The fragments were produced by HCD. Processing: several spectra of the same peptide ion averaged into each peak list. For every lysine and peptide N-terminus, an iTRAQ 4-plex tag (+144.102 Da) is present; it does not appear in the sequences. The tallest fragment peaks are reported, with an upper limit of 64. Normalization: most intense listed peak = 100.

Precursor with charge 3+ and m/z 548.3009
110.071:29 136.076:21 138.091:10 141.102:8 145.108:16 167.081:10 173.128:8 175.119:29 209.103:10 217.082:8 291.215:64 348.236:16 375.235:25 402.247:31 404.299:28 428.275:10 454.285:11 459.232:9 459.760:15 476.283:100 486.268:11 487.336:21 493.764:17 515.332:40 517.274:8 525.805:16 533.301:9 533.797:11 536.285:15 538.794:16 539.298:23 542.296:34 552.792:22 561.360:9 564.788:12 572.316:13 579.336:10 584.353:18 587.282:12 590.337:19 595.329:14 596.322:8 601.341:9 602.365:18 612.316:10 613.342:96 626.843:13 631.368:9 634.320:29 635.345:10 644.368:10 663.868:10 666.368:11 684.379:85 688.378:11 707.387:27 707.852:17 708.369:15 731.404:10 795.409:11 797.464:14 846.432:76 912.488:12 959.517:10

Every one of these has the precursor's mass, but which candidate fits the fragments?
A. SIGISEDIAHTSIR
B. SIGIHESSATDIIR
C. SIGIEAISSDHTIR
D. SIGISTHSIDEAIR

Chosen: A (SIGISEDIAHTSIR).

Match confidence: very strong, 99%
Ions assigned: 110.071: imm H, 145.108: cleaved tag, 175.119: y1, 209.103: internal AH, 217.082: internal SE, 375.235: y3, 402.247: b3, 476.283: y4, 487.336: a4, 515.332: b4, 542.296: precursor-18^3, 564.788: y10^2, 584.353: b5-18, 595.329: y5-18, 602.365: b5, 613.342: y5, 666.368: y6-18, 684.379: y6, 731.404: b6, 797.464: y7, 846.432: b7, 912.488: y8, 959.517: b8